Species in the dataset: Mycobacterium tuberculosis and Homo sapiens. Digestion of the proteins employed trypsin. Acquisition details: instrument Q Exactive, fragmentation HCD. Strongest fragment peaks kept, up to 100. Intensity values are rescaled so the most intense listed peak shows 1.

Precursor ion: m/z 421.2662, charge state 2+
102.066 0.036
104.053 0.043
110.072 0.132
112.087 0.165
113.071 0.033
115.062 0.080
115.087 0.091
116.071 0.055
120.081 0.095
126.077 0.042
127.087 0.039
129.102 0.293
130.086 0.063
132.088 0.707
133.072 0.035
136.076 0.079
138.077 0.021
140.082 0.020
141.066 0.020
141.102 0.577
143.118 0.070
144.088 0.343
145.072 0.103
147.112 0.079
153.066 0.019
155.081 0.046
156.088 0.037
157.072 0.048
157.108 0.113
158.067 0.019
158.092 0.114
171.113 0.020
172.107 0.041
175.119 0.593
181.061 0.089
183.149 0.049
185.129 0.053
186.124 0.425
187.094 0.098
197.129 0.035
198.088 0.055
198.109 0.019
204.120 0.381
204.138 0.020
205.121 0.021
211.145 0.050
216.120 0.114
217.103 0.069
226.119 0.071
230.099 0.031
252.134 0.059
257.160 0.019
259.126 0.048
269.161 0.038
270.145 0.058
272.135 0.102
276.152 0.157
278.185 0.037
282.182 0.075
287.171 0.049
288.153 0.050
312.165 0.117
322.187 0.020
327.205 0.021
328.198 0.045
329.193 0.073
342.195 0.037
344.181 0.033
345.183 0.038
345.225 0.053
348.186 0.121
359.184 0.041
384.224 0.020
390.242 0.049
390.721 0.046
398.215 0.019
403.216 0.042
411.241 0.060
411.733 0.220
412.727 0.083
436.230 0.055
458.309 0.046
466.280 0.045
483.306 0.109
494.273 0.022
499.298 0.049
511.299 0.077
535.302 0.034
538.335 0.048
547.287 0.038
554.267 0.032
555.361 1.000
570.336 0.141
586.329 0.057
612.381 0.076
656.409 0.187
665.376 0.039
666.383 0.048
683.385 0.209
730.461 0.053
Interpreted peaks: 175.119 (y1 +R), 345.225 (y3 +AV), 458.309 (y4 +I), 555.361 (y5 +P), 278.185 (y5^2), 656.409 (y6 +T), 186.124 (b1 +(cam)-K), 287.171 (b2 +T), 384.224 (b3 +P), 157.108 (y1-H2O), 158.092 (y1-NH3), 257.160 (y2-NH3), 328.198 (y3-NH3), 538.335 (y5-NH3), 269.161 (b2-H2O), 270.145 (b2-NH3), 282.182 (internal-PIA), 112.087 (imm R-NH3)
Best hit: (cam)-KTPIAVR, 0.50; alternatively K(cam)TPIAVR, 0.35
These differ only in where the modification sits.
Protein match: Catalase (CAT, P04040) | Location: 106-112 | Organism: Homo sapiens